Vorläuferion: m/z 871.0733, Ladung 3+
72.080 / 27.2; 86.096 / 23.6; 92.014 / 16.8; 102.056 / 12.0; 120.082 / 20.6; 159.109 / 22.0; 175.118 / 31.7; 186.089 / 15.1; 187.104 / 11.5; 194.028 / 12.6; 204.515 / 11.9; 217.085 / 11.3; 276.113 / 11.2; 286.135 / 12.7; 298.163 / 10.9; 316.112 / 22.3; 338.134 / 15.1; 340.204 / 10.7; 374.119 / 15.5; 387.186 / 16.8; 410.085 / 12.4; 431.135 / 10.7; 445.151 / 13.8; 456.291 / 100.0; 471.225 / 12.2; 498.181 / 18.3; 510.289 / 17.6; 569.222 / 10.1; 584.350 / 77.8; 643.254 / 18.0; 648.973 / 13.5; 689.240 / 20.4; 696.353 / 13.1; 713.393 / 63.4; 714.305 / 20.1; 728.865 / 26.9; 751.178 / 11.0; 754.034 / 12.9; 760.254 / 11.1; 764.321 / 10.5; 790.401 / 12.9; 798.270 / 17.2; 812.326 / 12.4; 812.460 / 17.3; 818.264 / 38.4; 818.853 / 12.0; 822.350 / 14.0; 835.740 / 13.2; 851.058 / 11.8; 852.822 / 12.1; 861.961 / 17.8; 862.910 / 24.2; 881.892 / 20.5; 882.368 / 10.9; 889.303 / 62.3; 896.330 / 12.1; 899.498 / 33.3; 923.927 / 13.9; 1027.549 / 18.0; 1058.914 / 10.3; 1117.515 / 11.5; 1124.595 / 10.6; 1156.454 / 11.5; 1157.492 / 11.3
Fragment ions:
| m/z | ion |
|---|---|
| 175.118 | y1+ +R |
| 456.291 | y4+ +PLA |
| 584.350 | y6+ +GA |
| 713.393 | y7+ +E |
| 812.460 | y8+ +V |
| 899.498 | y9+ +S |
| 1027.549 | y11+ +GA |
| 861.961 | y18++ |
| 316.112 | b3+ +ADE |
| 445.151 | b4+ +E |
| 818.264 | b7+ +EDE |
| 889.303 | b8+ +A |
| 1156.454 | b11+ +PAV |
| 374.119 | internal DEE |
| 387.186 | internal ASVE |
| 510.289 | internal PAVEL |
| 72.080 | immonium V |
| 86.096 | immonium L/I |
| 102.056 | immonium E |
Proposed sequence: ADEEEDEAPAVELGEGASVEGAPLAR (secure)
Calculated mass: 2610.1933 Da
Mass error: +1.8 ppm
Protein match: Uncharacterized protein (HFX_0697, I3R2G0)
Order taken from the database: A1-E3, E5-E7, P9-V11, E12-E15, G16-A17, G21-A22, P23-A25

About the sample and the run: The sample was taken from Haloferax mediterranei ATCC 33500. Conditions of this sample: strain: R-4 (ATCC 33500); material: membrane fraction (detergent micelles); genotype: wild type; treatment: anaerobic with 50 mM nitrate (denitrifying); time: 6 days anaerobic incubation; medium: 20% salt water with 0.5% yeast extract; extract: Triton X-100 solubilised membrane proteins; method: reversed-phase peptide LC, positive ESI QTOF, Auto MS/MS. Proteolysis was carried out with trypsin. Fragmentation mode: CID.